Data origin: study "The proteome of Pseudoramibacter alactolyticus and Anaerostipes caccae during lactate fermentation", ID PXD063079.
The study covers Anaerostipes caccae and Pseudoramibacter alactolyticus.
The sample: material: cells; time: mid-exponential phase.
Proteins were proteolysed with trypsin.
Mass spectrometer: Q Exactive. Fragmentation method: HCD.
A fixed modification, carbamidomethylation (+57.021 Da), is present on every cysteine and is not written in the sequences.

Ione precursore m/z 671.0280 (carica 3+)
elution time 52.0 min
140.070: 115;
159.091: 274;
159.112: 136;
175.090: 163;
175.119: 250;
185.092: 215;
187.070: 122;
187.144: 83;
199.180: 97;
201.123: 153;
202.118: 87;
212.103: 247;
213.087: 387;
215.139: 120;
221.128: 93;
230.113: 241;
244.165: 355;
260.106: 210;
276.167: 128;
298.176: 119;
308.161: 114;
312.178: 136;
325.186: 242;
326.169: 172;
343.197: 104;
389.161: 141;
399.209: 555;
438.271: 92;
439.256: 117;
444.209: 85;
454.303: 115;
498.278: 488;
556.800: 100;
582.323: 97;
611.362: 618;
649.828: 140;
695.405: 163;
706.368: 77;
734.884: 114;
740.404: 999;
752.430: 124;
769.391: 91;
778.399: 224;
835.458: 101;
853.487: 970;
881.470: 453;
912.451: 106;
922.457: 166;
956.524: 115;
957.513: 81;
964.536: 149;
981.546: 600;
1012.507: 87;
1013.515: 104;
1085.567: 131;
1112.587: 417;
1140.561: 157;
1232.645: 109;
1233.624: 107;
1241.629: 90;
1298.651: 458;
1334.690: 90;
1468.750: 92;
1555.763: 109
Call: QTIISGLGEMQLEIVSHR, almost certain
Modified residues: none
Formula: C86H147N25O28S
Precursor error: +2.7 ppm
Matched intensity: 75%
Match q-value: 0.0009
Protein's organism: Pseudoramibacter alactolyticus
Neutral mass: 2010.062 Da
Annotated peaks: 175.119 [y(1)] | 312.178 [y(2)] | 399.209 [y(3)] | 498.278 [y(4)] | 611.362 [y(5)] | 740.404 [y(6)] | 853.487 [y(7)] | 981.546 [y(8)] | 1112.587 [y(9)] | 556.800 [y(9)²⁺] | 1241.629 [y(10)] | 1298.651 [y(11)] | 649.828 [y(11)²⁺] | 706.368 [y(12)²⁺] | 1468.750 [y(13)] | 734.884 [y(13)²⁺] | 778.399 [y(14)²⁺] | 230.113 [b(2)] | 343.197 [b(3)] | 769.391 [y(14)-H2O²⁺] | 212.103 [b(2)-H2O] | 213.087 [b(2)-NH3] | 325.186 [b(3)-H2O] | 326.169 [b(3)-NH3] | 438.271 [b(4)-H2O] | 439.256 [b(4)-NH3] | 582.323 [b(6)-H2O] | 695.405 [b(7)-H2O] | 752.430 [b(8)-H2O] | 881.470 [b(9)-H2O] | 1012.507 [b(10)-H2O] | 1140.561 [b(11)-H2O] | 202.118 [a(2)] | 187.070 [int. GE] | 187.144 [int. TI-CO] | 201.123 [int. IS] | 215.139 [int. TI] | 260.106 [int. MQ] | 1013.515 [b(10)-H2O 13C]